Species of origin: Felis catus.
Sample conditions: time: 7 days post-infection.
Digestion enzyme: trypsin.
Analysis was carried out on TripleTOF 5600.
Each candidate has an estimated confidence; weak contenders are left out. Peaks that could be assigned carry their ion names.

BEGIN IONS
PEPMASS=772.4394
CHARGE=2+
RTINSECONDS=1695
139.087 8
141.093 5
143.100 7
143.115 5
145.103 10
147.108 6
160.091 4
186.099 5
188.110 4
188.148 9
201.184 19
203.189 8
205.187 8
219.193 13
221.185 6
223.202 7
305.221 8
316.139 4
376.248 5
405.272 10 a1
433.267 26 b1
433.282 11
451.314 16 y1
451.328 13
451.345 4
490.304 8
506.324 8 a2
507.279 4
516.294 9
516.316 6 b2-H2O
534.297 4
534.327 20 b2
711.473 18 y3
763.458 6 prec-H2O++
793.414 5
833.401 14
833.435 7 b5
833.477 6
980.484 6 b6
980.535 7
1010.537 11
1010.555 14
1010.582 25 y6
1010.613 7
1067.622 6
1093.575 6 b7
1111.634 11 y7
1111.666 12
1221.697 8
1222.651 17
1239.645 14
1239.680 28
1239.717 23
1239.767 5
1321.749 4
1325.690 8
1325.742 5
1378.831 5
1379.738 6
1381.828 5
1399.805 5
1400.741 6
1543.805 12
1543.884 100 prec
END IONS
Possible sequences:
1. (+304.21)-QTPSDFLK(+304.21) (prob. 90%)
PTMs: an iTRAQ 8-plex tag on the N-terminus and an iTRAQ 8-plex tag on K8; Molecular formula: C56[13C]14H114N16[15N]2O20; Precursor mass error: -14.5 ppm; Bonds covered: 5 of 7; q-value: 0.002; Protein match: Sm domain-containing protein (LSM6, A0ABI7YRH7); Species: Felis catus; Measured neutral mass: 1542.864 Da